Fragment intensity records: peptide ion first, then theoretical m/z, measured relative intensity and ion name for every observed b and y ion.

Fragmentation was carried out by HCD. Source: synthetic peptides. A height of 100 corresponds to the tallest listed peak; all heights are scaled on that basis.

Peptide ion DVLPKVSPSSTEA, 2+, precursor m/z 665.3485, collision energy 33
215.103 100 b2+
219.098 8 y2+
320.145 6 y3+
328.187 18 b3+
407.177 2 y4+
418.747 1 b8++
425.239 2 b4+
462.263 1 b9++
494.209 1 y5+
501.759 7 y10++
553.334 1 b5+
558.301 2 y11++
591.262 17 y6+
607.835 2 y12++
620.825 2 b12++
652.403 8 b6+
678.294 6 y7+
739.435 10 b7+
777.362 1 y8+
923.520 5 b9+
1002.510 31 y10+
1010.552 3 b10+
1111.599 2 b11+
1115.594 3 y11+

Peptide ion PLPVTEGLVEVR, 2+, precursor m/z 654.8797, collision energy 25
175.119 1 y1+
211.144 16 b2+
274.187 3 y2+
308.197 1 b3+
403.230 1 y3+
407.265 2 b4+
451.751 1 y8++
501.285 1 y9++
502.298 2 y4+
508.313 1 b5+
549.811 100 y10++
606.353 5 y11++
615.382 1 y5+
637.356 1 b6+
672.404 5 y6+
694.377 1 b7+
801.446 3 y7+
807.461 1 b8+
902.494 12 y8+
906.529 1 b9+
1001.563 2 y9+
1035.572 1 b10+
1098.615 30 y10+
1134.641 1 b11+
1211.699 1 y11+

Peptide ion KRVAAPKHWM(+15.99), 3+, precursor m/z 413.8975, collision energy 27
166.053 100 y1+
352.133 69 y2+
357.673 98 y5++
444.780 73 b8++
526.346 74 b5+
537.820 60 b9++
714.339 87 y5+
751.494 36 b7+

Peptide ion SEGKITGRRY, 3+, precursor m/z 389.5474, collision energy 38
182.081 6 y1+
217.082 16 b2+
276.156 2 y4++
326.680 24 y5++
338.182 13 y2+
383.222 42 y6++
447.269 14 y7++
475.780 100 y8++
540.301 20 y9++
551.305 3 y4+
652.353 9 y5+
765.437 7 y6+

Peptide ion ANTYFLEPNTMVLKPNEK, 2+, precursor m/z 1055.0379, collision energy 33
147.113 3 y1+
186.087 18 b2+
287.135 49 b3+
390.198 19 y3+
450.198 13 b4+
487.251 100 y4+
597.267 5 b5+
615.346 42 y5+
635.845 24 y11++
728.430 24 y6+
827.499 12 y7+
1059.587 10 y9+
1270.682 96 y11+
1399.725 25 y12+
1512.809 14 y13+

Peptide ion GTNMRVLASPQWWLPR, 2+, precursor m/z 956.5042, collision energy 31
175.119 56 y1+
272.172 88 y2+
273.119 29 b3+
385.256 33 y3+
560.261 38 b5+
578.301 18 b11++
659.329 22 b6+
671.340 38 b12++
764.380 20 b13++
820.448 17 y13++
843.451 24 b8+
930.483 60 b9+
982.526 68 y7+
1069.558 42 y8+
1140.595 79 y9+
1155.594 30 b11+
1253.679 100 y10+
1341.673 42 b12+
1352.747 78 y11+
1640.837 33 b14+

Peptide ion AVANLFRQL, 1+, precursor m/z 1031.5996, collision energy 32
171.113 15 b2+
242.150 24 b3+
260.160 11 y2+
356.193 51 b4+
416.262 13 y3+
469.277 56 b5+
563.330 19 y4+
616.345 15 b6+
676.414 14 y5+
772.446 100 b7+
790.457 25 y6+
861.494 9 y7+
900.505 34 b8+

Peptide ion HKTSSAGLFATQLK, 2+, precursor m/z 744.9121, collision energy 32
147.113 30 y1+
260.197 10 y2+
266.161 75 b2+
367.209 12 b3+
489.303 22 y4+
560.340 12 y5+
615.317 11 b12++
676.383 22 y13++
877.514 11 y8+
1035.583 22 y10+
1122.615 27 y11+
1223.663 100 y12+
1229.627 15 b12+
1351.758 13 y13+

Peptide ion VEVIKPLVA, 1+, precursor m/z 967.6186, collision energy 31
229.118 47 b2+
328.187 100 b3+
399.260 15 y4+
441.271 19 b4+
527.355 20 y5+
666.419 5 b6+
779.503 5 b7+
878.571 9 b8+

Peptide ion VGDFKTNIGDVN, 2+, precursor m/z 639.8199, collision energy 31
133.061 100 y1+
157.097 16 b2+
232.129 39 y2+
272.124 37 b3+
347.156 2 y3+
381.693 2 b7++
404.178 8 y4+
419.193 9 b4+
438.235 4 b8++
466.745 2 b9++
517.262 4 y5+
524.259 52 b10++
547.287 10 b5+
573.793 2 b11++
631.305 5 y6+
648.335 9 b6+
732.352 1 y7+
762.378 17 b7+
860.447 6 y8+
875.462 30 b8+
932.484 8 b9+
1007.516 4 y9+
1047.510 85 b10+
1122.543 4 y10+
1146.579 16 b11+
1179.564 7 y11+

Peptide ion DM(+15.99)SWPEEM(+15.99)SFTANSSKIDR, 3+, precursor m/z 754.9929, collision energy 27
175.119 7 y1+
263.070 19 b2+
350.102 13 b3+
536.181 3 b4+
751.351 4 y13++
819.432 3 y7+
864.399 100 y15++
957.439 8 y16++
991.517 8 y9+
1000.955 13 y17++
1138.585 4 y10+
1225.617 3 y11+

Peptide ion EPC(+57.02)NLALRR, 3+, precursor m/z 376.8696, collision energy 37
166.114 1 y2++
175.119 100 y1+
222.656 7 y3++
258.174 31 y4++
314.716 35 y5++
331.220 4 y2+
371.738 44 y6++
444.304 7 y3+
451.753 63 y7++
500.279 3 y8++
515.341 13 y4+
628.425 3 y5+
742.468 2 y6+